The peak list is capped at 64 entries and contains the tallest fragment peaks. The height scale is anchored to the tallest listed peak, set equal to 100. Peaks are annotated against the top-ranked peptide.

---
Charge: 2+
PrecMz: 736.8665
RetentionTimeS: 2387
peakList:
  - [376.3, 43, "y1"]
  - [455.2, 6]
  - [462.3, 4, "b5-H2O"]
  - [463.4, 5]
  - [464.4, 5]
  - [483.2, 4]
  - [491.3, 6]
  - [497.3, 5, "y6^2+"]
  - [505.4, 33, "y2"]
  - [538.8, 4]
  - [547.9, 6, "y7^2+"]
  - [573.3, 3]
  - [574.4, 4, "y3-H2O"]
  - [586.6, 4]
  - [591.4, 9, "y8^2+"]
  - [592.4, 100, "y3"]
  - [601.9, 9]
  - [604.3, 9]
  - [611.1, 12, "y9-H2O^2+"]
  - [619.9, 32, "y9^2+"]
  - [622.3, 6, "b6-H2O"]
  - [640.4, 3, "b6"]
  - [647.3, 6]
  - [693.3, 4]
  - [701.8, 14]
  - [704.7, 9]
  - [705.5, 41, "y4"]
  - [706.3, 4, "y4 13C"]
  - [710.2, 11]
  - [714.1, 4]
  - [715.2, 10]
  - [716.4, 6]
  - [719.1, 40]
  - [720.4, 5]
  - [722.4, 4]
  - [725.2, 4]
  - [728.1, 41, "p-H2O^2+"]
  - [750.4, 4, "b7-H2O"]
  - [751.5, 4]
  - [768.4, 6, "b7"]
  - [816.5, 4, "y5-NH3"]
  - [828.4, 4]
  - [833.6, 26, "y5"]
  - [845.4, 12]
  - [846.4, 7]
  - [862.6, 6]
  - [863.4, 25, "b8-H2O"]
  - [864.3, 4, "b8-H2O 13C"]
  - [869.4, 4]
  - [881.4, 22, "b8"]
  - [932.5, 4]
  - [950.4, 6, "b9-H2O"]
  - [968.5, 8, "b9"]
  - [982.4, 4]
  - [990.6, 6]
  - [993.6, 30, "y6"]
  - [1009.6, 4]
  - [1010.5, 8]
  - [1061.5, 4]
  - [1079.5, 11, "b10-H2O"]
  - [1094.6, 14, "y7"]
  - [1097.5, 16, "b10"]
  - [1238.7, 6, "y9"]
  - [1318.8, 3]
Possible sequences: {"SFGSTC[Carbamidomethyl]QLSEK[TMT6plex]": "99%"}
Modifications: carbamidomethylation on C6 and a TMT 6/10/11-plex tag on K11
Formula: C59[13C]4H102N15[15N]O22S
Theoretical neutral mass: 1471.7180 Da
Share of listed intensity explained: 69%
Bond coverage: 9 of 10
Protein match: DNA topoisomerase 2-alpha (TOP2A, P11388)
Position in protein: 387-397
Taxon: Homo sapiens
Neutral mass: 1471.718 Da

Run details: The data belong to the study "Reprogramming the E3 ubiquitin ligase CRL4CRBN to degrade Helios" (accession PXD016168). This one is from Homo sapiens. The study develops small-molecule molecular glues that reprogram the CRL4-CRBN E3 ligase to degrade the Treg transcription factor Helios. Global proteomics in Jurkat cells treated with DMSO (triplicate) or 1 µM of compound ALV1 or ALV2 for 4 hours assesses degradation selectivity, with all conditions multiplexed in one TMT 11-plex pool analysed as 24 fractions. Experimental condition: run type: fraction series; strain: Jurkat; material: cells; health: T-cell acute lymphoblastic leukemia cell line; time: 4 hours; tmt channels: vehicle (DMSO) x3, ALV1 1 µM, ALV2 1 µM; fraction: 13. Digestion: trypsin. Mass spectrometer: Orbitrap Fusion Lumos. Fragmentation method: CID. Fragments were measured at unit resolution, so match them within 0.5 m/z.